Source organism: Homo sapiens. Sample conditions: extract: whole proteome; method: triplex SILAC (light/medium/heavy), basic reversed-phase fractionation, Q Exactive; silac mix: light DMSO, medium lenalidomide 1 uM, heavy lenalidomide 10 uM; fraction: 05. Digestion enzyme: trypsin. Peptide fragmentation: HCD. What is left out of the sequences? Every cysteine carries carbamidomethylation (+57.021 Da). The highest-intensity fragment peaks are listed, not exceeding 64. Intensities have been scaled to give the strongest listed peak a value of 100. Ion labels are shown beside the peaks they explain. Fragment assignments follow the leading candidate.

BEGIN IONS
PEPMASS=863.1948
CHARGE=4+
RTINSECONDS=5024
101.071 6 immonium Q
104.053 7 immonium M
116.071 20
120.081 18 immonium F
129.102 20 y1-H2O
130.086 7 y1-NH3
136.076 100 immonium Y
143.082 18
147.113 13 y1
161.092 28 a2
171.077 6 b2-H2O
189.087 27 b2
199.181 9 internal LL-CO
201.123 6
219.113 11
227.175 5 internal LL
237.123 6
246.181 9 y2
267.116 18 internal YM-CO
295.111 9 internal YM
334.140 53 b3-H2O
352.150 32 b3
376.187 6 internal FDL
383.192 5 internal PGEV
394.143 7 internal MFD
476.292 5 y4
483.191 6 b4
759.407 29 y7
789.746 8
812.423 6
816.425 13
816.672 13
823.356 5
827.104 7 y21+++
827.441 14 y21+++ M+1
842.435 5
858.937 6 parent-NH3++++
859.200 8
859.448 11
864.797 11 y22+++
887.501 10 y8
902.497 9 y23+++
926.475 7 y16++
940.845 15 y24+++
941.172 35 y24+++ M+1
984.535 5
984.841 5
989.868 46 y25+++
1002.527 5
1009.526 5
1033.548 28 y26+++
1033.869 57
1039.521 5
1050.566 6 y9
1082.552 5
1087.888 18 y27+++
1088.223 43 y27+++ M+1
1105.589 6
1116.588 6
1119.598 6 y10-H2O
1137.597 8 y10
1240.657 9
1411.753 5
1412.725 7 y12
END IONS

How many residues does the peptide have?
29 residues.

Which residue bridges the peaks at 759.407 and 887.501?
The gap amounts to 128.094; the matching residue is lysine (K) at residue mass 128.095.

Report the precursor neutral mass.
Take the m/z, subtract 1.00728, multiply what remains by 4, and you get 3448.750 Da.

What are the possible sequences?
STYMFDLLLETRKPDQVFQSYKPGEVMVK [99%]